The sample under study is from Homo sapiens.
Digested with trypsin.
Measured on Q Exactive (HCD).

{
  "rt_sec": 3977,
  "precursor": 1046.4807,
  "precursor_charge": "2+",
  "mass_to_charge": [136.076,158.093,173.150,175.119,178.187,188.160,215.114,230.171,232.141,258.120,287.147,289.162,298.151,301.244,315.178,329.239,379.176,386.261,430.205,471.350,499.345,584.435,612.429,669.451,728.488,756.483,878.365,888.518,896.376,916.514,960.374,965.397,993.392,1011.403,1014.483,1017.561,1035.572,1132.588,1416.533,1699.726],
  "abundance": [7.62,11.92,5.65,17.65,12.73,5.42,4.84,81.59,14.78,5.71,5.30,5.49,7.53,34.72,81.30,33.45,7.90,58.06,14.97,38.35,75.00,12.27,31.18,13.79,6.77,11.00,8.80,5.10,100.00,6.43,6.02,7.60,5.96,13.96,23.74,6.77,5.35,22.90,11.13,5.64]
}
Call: (tmt)-VGLIGSC(cam)TN(deam)SSYEDM(ox)GR (secure)
Formula: C82[13C]4H139N22[15N]O33S2; Calculated monoisotopic mass: 2090.9452 Da; Mass error: +0.8 ppm; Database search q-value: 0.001; Source protein: Aconitate hydratase, mitochondrial (ACO2, Q99798); Location: 379-395; Species: Homo sapiens; Measured neutral mass: 2090.947 Da; Order taken from the database: S10-D14
Matched peaks: 175.119 y1; 232.141 y2; 379.176 y3; 960.374 y8; 329.239 b1; 386.261 b2; 499.345 b3; 612.429 b4; 669.451 b5; 756.483 b6; 916.514 b7; 1017.561 b8; 1132.588 b9; 158.093 y1-NH3; 215.114 y2-NH3; 315.178 y3-CH4SO; 430.205 y4-CH4SO; 896.376 y8-CH4SO; 1011.403 y9-CH4SO; 1416.533 y13-CH4SO; 1699.726 y16-CH4SO; 301.244 a1; 471.350 a3; 584.435 a4; 728.488 a6; 888.518 a7; 1014.483 precursor-CH4SO²⁺; 136.076 immonium Y; 230.171 intact tag